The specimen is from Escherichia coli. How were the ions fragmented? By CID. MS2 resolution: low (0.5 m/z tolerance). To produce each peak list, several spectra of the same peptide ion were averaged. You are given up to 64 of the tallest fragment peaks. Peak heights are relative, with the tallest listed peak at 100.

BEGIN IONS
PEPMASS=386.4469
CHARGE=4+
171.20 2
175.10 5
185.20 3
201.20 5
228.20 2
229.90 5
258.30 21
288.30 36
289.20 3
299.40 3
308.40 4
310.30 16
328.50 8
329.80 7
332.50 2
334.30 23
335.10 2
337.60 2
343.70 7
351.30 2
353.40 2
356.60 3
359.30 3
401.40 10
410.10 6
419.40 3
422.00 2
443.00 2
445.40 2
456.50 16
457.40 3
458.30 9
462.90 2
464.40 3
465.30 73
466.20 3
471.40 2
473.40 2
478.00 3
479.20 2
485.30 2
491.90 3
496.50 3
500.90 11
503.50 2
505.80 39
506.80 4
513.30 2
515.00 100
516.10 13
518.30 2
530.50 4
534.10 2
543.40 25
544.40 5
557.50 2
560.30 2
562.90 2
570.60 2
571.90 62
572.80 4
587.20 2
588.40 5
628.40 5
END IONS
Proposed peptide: STHHYTDSVGGILR
Est. probability: 99%
PTMs: none | Chemical formula: C66H103N21O22 | Backbone bonds with an ion: 6 of 13 | Source protein: Multidrug efflux pump subunit AcrB (acrB, P31224) | Order not shown by the fragments: S1-S8
Identified fragments: y1 175.10 | y2 288.30 | y3 401.40 | y4 458.30 | y5++ 258.30 | b8++ 465.30 | b9++ 515.00 | b10++ 543.40 | b11++ 571.90 | b8-H2O++ 456.50 | b9-H2O++ 505.80